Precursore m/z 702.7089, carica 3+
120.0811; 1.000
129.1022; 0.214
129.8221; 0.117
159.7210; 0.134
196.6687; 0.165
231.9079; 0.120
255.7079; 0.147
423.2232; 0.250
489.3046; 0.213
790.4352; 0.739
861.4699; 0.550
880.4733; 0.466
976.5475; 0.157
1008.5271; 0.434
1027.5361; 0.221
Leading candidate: ISKPPIDEFAFASVDTQIK
ID confidence: 90%
Modifications: none; Molecular formula: C97H152N22O30; Calculated monoisotopic mass: 2105.1045 Da; Taxon: Trichoplusia ni; Measured neutral mass: 2105.105 Da
Annotation: imm(F) at 120.0811, y(1)-H2O at 129.1022, internal PPID at 423.2232, y(4) at 489.3046, y(7) at 790.4352, y(8) at 861.4699, b(8) at 880.4733, y(9) at 1008.5271, b(9) at 1027.5361

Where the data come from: The study covers Spodoptera frugiperda and Trichoplusia ni. The sample: strain: High Five; material: cells; extract: tryptic peptides, high pH reversed-phase prefractionated; method: MaxQuant Andromeda peak list, HCD FTMS. Proteins were cut into peptides with trypsin. Multiply charged fragments may be listed at their singly charged m/z, since the data were charge-deconvoluted.